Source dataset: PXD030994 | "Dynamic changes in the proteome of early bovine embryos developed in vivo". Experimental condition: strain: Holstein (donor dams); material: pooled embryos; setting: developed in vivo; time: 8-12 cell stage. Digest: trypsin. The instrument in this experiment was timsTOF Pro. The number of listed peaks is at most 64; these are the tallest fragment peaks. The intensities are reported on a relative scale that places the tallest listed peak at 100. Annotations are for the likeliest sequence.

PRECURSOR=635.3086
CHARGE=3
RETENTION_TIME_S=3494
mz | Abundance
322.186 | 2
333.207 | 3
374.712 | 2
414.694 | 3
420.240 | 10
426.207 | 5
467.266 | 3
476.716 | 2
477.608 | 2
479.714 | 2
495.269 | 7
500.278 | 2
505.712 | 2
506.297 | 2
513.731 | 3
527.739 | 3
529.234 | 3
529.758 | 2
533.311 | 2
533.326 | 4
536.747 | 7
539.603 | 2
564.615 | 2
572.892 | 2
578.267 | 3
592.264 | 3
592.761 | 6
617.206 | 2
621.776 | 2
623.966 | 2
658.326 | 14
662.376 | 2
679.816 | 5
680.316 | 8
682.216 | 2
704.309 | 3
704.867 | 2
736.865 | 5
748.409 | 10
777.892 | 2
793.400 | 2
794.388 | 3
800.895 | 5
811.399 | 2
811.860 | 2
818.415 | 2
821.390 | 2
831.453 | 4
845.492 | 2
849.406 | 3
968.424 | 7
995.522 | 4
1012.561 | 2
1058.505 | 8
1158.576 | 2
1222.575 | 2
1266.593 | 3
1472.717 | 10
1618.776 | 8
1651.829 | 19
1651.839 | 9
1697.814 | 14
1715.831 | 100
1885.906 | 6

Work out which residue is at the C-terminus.
Lysine, symbol K.

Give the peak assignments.
333.207	y3 +SVK
420.240	y4 +S
533.326	y5 +I
748.409	y7 +SQ
374.712	y7++
1058.505	y9 +YM(ox)
529.758	y9++
679.816	y11++ +HY
1618.776	y13 +FL
1715.831	y14 +P
322.186	y6-H2O++
831.453	y8-CH4SO
800.895	y13-H2O++
1651.829	y14-CH4SO
1697.814	y14-H2O
849.406	y14-H2O++
414.694	b7-H2O++
495.269	internal PFLH
658.326	internal PFLHY
821.390	internal PFLHYY

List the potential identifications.
1) STPFLHYYM(ox)SQISSVK, probability 99%